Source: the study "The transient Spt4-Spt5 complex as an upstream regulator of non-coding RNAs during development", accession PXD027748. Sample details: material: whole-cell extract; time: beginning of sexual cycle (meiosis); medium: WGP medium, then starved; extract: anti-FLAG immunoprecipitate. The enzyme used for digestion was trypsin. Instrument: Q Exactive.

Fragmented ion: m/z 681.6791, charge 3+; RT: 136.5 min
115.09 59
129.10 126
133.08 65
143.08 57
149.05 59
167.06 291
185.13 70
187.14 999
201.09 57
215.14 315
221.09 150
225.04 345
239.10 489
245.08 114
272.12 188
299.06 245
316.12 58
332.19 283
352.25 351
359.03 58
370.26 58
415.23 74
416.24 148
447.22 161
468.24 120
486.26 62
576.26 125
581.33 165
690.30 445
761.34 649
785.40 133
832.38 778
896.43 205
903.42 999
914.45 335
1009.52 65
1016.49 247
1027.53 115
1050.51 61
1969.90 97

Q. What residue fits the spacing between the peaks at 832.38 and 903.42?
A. Observed 71.04, residue mass 71.04, matched to alanine (A).

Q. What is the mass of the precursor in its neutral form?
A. First m/z − 1.00728, then × 3: 2042.015 Da.

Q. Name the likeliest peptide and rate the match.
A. {"TIAEALADELIAAANEDGQK": "99%"}

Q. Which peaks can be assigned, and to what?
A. 332.19 -> y3+, 447.22 -> y4+, 576.26 -> y5+, 690.30 -> y6+, 761.34 -> y7+, 832.38 -> y8+, 903.42 -> y9+, 1016.49 -> y10+, 215.14 -> b2+, 486.26 -> b5+, 785.40 -> b8+, 914.45 -> b9+, 1027.53 -> b10+, 129.10 -> y1-H2O+, 468.24 -> b5-H2O+, 581.33 -> b6-H2O+, 896.43 -> b9-H2O+, 1009.52 -> b10-H2O+, 187.14 -> a2+, 115.09 -> int. AA-CO, 143.08 -> int. AA, 185.13 -> int. IA, 201.09 -> int. AE, 245.08 -> int. DE, 272.12 -> int. AEA, 316.12 -> int. ADE